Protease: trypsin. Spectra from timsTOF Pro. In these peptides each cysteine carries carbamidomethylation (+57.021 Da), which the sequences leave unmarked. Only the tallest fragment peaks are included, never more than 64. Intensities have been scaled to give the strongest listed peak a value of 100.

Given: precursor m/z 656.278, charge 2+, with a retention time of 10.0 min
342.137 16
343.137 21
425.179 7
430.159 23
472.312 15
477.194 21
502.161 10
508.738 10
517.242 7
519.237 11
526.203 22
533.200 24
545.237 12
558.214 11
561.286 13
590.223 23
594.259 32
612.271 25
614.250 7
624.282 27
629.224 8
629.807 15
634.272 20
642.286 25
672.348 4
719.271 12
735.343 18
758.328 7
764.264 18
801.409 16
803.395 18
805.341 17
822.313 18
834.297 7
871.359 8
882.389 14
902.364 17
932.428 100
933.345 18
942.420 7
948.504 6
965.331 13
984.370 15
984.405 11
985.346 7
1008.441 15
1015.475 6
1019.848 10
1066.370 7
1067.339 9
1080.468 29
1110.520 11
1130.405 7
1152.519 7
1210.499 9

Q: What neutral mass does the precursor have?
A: 1310.541 Da, where the mass equals 2 times (m/z − 1.00728).

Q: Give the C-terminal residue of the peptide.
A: Lysine (K).

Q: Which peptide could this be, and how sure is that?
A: TMM[Oxidation]EQNAEDVK
Conf.: 85%
Competing matches: TM[Oxidation]MEQNAEDVK, probability 15%

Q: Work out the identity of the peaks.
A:
932.428 y8
624.282 precursor-CH4SO^2
430.159 int NAED
933.345 b8-H2O
803.395 y7
822.313 b7
561.286 y5
1210.499 y10
1066.370 b9

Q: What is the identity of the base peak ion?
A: m/z 932.428 is assigned as y8, that is, the last 8 residues (EQNAEDVK), charge 1+.

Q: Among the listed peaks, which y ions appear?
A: y5, y7, y8 and y10.

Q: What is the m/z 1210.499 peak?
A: The annotation at m/z 1210.499 is y10, which stands for the last 10 residues (MMEQNAEDVK), charge 1+.